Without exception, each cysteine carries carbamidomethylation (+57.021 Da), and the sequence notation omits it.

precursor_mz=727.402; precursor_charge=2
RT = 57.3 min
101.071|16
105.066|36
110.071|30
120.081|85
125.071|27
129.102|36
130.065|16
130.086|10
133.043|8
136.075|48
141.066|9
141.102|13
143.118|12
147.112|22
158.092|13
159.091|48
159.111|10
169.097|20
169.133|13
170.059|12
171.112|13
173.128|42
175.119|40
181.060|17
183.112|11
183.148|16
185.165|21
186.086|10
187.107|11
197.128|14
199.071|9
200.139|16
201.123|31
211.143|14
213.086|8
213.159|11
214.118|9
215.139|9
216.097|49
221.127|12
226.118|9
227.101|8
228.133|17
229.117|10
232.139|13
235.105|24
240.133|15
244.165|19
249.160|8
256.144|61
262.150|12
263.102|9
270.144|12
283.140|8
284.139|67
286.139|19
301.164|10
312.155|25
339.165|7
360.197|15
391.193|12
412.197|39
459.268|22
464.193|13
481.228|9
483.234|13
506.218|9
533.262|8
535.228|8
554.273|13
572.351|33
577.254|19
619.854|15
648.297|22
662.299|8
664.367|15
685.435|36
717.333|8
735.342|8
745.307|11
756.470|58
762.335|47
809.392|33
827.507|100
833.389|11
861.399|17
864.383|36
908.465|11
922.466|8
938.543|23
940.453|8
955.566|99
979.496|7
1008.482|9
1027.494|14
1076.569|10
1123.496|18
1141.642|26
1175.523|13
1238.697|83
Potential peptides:
1) SQPWQAALLVQGR, 99%
Modified residues: none; Formula: C65H104N20O18; Calculated monoisotopic mass: 1452.7837 Da; Cleavages seen: 11 of 12; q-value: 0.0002; Neutral mass: 1452.789 Da; Termini: one end was not made by the enzyme; Order taken from the database: S1-Q2
Peak identities: immonium Q 101.071, y(1)-NH3 158.092, immonium W 159.091, y(1) 175.119, b(2)-NH3 199.071, b(2) 216.097, y(2) 232.139, y(3) 360.197, int(QPW) 412.197, y(4) 459.268, int(PWQA) 483.234, int(PWQAA) 554.273, y(5) 572.351, y(11)++ 619.854, y(6) 685.435, y(7) 756.470, y(8) 827.507, y(9)-NH3 938.543, y(9) 955.566, y(10) 1141.642, y(11) 1238.697

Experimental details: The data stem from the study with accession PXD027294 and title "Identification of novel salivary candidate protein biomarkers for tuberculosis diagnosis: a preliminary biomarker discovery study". Source species: Homo sapiens. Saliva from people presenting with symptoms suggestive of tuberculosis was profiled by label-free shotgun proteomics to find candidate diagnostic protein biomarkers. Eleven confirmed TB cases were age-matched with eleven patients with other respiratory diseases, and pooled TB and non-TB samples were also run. Conditions of this sample: material: saliva. Proteins were subjected to digestion with trypsin. Spectra from Q Exactive, fragmentation method HCD.